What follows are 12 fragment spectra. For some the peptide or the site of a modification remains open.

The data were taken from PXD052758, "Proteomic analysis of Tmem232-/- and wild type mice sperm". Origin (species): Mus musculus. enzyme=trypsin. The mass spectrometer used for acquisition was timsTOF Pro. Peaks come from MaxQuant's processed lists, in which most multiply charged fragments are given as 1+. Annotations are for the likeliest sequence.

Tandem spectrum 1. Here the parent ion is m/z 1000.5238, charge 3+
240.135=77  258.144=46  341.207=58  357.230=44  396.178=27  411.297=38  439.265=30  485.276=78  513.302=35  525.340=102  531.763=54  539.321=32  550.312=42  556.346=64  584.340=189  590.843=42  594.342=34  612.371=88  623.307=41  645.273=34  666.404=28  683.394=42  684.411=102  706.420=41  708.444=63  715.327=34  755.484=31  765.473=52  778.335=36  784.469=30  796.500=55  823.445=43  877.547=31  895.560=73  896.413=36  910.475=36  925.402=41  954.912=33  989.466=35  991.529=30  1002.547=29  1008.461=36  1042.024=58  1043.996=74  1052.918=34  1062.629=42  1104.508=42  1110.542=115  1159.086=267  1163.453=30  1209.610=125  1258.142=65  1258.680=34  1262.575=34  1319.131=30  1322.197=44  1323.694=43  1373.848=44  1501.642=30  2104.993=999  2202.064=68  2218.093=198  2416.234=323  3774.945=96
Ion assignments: 531.763 y9^2; 2104.993 y19; 2218.093 y20; 1159.086 y21^2; 2416.234 y22; 1258.142 y23^2; 1322.197 y24^2; 258.144 b3; 485.276 b5; 584.340 b6; 895.560 b9; 1043.996 y19-H2O^2; 240.135 b3-H2O; 877.547 b9-H2O; 556.346 a6; 411.297 internal-VVVI
Plausible peptides:
#1 VASVQVVVIPC[+57.0215]GITNALSEEDREALMAK: 90%
Theoretical neutral mass: 2998.5467 Da | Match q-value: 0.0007 | Taxon: Mus musculus | Observed mass: 2998.550 Da | Order not fixed by the main ion series: V1-S3, P10-E19, E20-K28

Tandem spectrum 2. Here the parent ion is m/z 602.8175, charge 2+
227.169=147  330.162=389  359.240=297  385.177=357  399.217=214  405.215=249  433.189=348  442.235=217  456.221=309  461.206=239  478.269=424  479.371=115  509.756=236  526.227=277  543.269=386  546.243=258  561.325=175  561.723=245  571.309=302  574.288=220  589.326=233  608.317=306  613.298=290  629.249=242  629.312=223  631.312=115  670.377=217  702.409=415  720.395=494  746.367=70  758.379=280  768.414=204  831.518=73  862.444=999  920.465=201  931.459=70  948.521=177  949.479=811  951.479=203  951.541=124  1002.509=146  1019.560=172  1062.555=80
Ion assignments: 589.326 y5; 702.409 y6; 862.444 y7; 949.479 y8; 1062.555 y9; 931.459 b9; 571.309 y5-H2O
Plausible peptides:
#1 AALSC[+57.0215]LLDSVR: 99%
Theoretical neutral mass: 1203.6282 Da | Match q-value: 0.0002 | Taxon: Mus musculus | Observed mass: 1203.620 Da | Order not fixed by the main ion series: L7-S9, V10-R11

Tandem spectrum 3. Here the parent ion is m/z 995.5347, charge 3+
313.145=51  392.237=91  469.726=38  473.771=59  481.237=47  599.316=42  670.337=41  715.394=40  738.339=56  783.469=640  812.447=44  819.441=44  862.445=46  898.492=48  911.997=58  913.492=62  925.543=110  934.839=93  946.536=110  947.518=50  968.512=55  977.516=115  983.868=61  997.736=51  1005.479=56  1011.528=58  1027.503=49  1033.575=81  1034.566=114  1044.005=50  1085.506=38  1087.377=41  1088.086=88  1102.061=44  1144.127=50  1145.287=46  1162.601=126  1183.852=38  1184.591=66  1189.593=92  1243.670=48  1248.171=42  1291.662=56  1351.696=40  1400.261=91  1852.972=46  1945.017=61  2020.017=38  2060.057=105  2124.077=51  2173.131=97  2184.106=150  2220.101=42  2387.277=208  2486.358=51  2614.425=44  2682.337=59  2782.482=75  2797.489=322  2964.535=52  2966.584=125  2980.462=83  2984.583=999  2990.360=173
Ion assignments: 783.469 y7; 392.237 y7^2; 946.536 y8; 473.771 y8^2; 1033.575 y9; 1162.601 y10; 1945.017 y17; 2060.057 y18; 2173.131 y19; 2387.277 y21; 2486.358 y22; 1243.670 y22^2; 2614.425 y23; 812.447 b8; 925.543 b9; 911.997 b17^2; 481.237 b5-H2O; 1011.528 b19-NH3^2; 2184.106 b20-H2O; 2984.583 precursor; 670.337 internal-PVSKEE
Plausible peptides:
#1 VSPSQVTLLDPVSKEELESYPLDAIVR: 90%
Theoretical neutral mass: 2983.5754 Da | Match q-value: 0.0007 | Taxon: Mus musculus | Observed mass: 2983.582 Da | Order not fixed by the main ion series: V1-S4, T7-L8, P11-L17, P21-R27

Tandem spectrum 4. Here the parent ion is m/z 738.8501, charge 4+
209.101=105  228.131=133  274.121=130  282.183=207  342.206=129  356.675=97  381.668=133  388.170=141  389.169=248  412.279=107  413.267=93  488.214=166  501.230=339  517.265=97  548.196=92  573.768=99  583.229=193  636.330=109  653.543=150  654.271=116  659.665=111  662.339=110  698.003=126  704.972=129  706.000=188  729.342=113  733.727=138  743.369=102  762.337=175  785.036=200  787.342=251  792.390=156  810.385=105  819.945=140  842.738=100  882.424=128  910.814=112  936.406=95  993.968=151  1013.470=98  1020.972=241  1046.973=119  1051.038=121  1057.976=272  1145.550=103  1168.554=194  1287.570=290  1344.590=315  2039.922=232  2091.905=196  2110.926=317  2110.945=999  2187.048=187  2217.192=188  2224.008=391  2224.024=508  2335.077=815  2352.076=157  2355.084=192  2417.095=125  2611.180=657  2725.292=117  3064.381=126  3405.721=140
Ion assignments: 762.337 y6; 381.668 y6^2; 1287.570 y11; 1344.590 y12; 729.342 y13^2; 2110.926 y19; 2224.024 y20; 2352.076 y21; 2611.180 y23; 342.206 b3; 1046.973 y19-H2O^2; 2335.077 y21-NH3
Plausible peptides:
#1 DILC[+57.0215]VQIAGLC[+57.0215]HDLGHGPFSHMFDGR: 90%
Theoretical neutral mass: 2951.3629 Da | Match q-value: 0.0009 | Taxon: Mus musculus | Observed mass: 2951.371 Da | Order not fixed by the main ion series: D1-L3, C4-V5, A8-D13, H16-S20, H21-R26

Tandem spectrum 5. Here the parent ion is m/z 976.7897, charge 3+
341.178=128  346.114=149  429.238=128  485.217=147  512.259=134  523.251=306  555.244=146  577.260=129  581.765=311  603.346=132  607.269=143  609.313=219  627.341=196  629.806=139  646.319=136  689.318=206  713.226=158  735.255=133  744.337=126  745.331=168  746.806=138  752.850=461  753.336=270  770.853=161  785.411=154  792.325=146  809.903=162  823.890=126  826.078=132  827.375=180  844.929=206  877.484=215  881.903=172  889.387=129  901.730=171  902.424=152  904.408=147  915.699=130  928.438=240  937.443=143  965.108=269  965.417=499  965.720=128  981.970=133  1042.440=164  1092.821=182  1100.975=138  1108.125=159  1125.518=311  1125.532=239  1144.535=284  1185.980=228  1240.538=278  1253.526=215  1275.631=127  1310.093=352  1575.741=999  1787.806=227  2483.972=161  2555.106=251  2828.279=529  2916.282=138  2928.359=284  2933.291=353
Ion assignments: 603.346 y5; 1125.518 y10; 1240.538 y11; 827.375 y15^2; 627.341 b5; 928.438 b8; 581.765 b10^2; 1275.631 b11; 752.850 b13^2; 1575.741 b14; 902.424 b16^2; 2555.106 b23; 1144.535 b10-H2O; 629.806 b11-NH3^2; 744.337 b13-NH3^2; 937.443 b17-NH3^2; 2928.359 precursor
Plausible peptides:
#1 RLLEDGEDFSLNDALDSSNSM[+15.9949]QTVQK: 90%
Theoretical neutral mass: 2927.3455 Da | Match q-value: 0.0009 | Taxon: Mus musculus | Observed mass: 2927.347 Da | Order not fixed by the main ion series: R1-D5, G6-D8, F9-S10, N12-D13, S17-M21, Q22-T23, V24-K26

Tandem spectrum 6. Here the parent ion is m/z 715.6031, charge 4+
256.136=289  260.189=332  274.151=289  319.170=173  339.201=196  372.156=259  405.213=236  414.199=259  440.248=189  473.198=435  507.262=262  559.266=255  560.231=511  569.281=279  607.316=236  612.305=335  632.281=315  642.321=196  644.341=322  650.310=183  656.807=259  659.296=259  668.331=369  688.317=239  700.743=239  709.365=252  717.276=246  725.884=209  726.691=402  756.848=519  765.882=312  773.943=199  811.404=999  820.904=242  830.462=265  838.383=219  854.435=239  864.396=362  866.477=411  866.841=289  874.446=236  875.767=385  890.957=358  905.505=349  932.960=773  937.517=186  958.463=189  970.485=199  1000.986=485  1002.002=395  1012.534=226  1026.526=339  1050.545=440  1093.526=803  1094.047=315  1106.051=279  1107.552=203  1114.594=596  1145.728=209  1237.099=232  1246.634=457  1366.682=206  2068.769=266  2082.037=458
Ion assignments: 569.281 y4; 811.404 y6; 1000.986 y16^2; 1050.545 y17^2; 632.281 b6; 820.904 y13-NH3^2; 2082.037 y17-H2O; 1106.051 y18-NH3^2
Plausible peptides:
#1 TVSTDQQVTELQHFFSTVLEEHQR: 60%
Observed mass: 2858.383 Da

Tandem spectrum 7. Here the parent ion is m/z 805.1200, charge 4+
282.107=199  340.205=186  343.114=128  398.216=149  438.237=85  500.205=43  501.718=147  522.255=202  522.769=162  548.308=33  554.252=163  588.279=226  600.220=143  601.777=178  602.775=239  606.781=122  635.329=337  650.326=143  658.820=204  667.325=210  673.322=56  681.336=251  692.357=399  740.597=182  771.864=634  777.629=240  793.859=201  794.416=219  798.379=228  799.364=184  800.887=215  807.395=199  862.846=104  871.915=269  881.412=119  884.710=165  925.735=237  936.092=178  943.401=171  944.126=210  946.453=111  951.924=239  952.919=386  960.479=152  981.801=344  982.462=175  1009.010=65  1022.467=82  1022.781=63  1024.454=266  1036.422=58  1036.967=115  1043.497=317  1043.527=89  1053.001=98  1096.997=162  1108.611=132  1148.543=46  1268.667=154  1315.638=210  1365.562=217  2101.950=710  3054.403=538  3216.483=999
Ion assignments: 588.279 y4; 1043.527 y8; 522.255 y8^2; 951.924 y15^2; 1315.638 b12; 1024.454 b26^3; 943.401 y15-NH3^2; 3054.403 b26-NH3; 800.887 precursor-NH3^4
Plausible peptides:
#1 DGAAYFYGPIFIHPEETEHEPTKMFYK: 60%
Observed mass: 3216.451 Da

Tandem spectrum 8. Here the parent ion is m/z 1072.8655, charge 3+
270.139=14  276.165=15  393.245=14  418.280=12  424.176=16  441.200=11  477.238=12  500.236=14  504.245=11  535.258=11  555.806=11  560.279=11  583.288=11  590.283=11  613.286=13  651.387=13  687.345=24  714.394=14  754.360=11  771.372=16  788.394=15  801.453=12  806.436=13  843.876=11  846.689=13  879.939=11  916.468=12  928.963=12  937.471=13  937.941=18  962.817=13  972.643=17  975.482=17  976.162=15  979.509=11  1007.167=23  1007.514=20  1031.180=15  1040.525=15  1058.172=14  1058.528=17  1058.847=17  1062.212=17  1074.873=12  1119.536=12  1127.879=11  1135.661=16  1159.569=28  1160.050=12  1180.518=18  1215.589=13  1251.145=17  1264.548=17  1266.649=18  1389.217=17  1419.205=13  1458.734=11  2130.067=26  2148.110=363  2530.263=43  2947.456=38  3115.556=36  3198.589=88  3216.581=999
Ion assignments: 393.245 y3; 1458.734 y12; 2530.263 y22; 2947.456 y26; 3115.556 y28; 687.345 b7; 788.394 b8; 1159.569 b11; 879.939 b17^2; 1180.518 b22^2; 424.176 b5-NH3; 771.372 b8-NH3; 3216.581 precursor
Plausible peptides:
#1 TPAGNFVTLEEGKGDLEEYGHDLLHTVFK: 90%
Theoretical neutral mass: 3215.5775 Da | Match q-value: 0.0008 | Taxon: Mus musculus | Observed mass: 3215.575 Da | Order not fixed by the main ion series: P2-A3, G4-V7, L9-E11, G12-E17, E18-D22, L23-T26, V27-K29

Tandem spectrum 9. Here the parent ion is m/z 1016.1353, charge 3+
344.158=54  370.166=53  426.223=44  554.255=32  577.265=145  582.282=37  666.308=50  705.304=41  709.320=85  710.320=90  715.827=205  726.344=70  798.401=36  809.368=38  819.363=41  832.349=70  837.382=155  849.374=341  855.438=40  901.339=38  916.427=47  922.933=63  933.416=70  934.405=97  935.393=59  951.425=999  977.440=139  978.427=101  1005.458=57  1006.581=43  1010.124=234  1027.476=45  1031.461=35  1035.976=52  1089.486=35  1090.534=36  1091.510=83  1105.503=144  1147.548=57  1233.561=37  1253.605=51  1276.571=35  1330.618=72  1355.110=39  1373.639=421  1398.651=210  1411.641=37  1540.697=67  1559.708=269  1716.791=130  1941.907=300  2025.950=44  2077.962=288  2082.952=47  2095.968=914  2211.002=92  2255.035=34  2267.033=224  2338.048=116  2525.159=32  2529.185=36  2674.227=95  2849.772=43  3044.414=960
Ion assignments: 577.265 y6; 849.374 y9; 977.440 y10; 1090.534 y11; 1147.548 y12; 1276.571 y13; 1373.639 y14; 715.827 y15^2; 1716.791 y18; 922.933 y19^2; 1941.907 y20; 2095.968 y22; 2267.033 y24; 2338.048 y25; 1233.561 y26^2; 709.320 b8; 837.382 b10; 951.425 b11; 1105.503 b13; 1330.618 b15; 2255.035 b25; 344.158 y7-H2O^2; 832.349 y9-NH3; 1540.697 y16-H2O; 2077.962 y22-H2O; 819.363 b10-H2O; 933.416 b11-H2O; 934.405 b11-NH3; 1031.461 b12-NH3; 1010.124 precursor-H2O^3
Plausible peptides:
#1 GPQGPSGQAGNPGPQGTQGPEGLQGSQGSSGNR: 98%
Theoretical neutral mass: 3045.3885 Da | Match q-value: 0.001 | Taxon: Mus musculus | Observed mass: 3045.384 Da | Order not fixed by the main ion series: G1-G7, P12-G13, G16-Q18, S26-Q27, G28-R33

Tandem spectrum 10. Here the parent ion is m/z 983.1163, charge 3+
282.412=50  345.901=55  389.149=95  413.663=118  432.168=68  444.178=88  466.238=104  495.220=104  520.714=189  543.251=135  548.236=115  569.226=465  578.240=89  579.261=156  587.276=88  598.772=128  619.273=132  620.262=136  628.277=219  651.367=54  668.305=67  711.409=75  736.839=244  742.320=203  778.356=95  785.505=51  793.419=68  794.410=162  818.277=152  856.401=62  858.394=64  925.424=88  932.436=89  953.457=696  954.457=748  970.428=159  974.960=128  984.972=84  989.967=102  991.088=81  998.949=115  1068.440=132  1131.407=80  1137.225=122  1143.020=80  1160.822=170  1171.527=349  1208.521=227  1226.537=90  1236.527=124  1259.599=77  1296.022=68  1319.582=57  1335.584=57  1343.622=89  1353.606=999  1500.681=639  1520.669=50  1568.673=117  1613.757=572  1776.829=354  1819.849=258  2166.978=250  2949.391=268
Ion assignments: 856.401 y7; 953.457 y8; 1171.527 y10; 413.663 b7^2; 1068.440 b9; 578.240 b10^2; 1353.606 b12; 1500.681 b13; 1613.757 b14; 1776.829 b15; 932.436 b16^2; 1236.527 b11-H2O; 668.305 b12-H2O^2; 954.457 y8 M+1
Plausible peptides:
#1 HSHEGDYLESVVFIYSMPGYTC[+57.0215]SIR: 90%
Theoretical neutral mass: 2946.3317 Da | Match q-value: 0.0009 | Taxon: Mus musculus | Observed mass: 2946.327 Da | Order not fixed by the main ion series: H1-Y7, L8-E9, G19-R25

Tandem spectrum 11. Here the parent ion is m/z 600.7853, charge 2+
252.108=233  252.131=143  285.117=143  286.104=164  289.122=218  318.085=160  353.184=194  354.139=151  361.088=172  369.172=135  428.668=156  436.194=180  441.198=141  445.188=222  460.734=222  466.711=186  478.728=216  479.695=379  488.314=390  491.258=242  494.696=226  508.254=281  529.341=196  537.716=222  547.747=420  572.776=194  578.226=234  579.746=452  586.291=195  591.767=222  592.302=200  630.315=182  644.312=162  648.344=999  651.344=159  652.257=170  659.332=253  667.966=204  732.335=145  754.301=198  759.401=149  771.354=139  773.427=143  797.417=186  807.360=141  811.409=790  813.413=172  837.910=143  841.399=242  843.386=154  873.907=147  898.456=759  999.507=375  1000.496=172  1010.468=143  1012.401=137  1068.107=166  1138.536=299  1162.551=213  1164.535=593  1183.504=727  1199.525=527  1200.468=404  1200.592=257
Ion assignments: 488.314 y4; 648.344 y5; 811.409 y6; 898.456 y7; 999.507 y8; 285.117 b3-H2O; 286.104 b3-NH3
Plausible peptides:
#1 SNTSYC[+57.0215]LTVR: 99%
Theoretical neutral mass: 1199.5605 Da | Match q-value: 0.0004 | Taxon: Mus musculus | Observed mass: 1199.556 Da | Order not fixed by the main ion series: S1-N2, L7-R10

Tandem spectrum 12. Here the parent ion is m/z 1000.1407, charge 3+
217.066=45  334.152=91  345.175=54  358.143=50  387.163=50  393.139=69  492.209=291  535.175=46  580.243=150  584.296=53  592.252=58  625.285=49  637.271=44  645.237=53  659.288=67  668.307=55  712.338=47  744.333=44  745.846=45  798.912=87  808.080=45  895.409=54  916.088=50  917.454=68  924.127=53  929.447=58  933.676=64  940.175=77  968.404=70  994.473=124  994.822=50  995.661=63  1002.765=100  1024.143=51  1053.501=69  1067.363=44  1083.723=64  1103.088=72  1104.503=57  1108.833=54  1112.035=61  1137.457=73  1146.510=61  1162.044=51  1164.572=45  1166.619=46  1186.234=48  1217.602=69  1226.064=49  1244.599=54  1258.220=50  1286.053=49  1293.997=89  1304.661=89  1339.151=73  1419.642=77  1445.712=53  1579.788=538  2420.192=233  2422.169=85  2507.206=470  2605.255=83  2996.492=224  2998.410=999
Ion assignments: 1579.788 y14; 1162.044 y21^2; 2420.192 y22; 2507.206 y23; 1339.151 y25^2; 393.139 b4; 492.209 b5; 1419.642 b14; 217.066 b2-H2O; 994.473 precursor-NH3^3; 2998.410 precursor; 345.175 internal-SSAV
Plausible peptides:
#1 M[+15.9949]SSAVSPTPDITSEPPGYIYSSNFHAVK: 60%
Observed mass: 2997.400 Da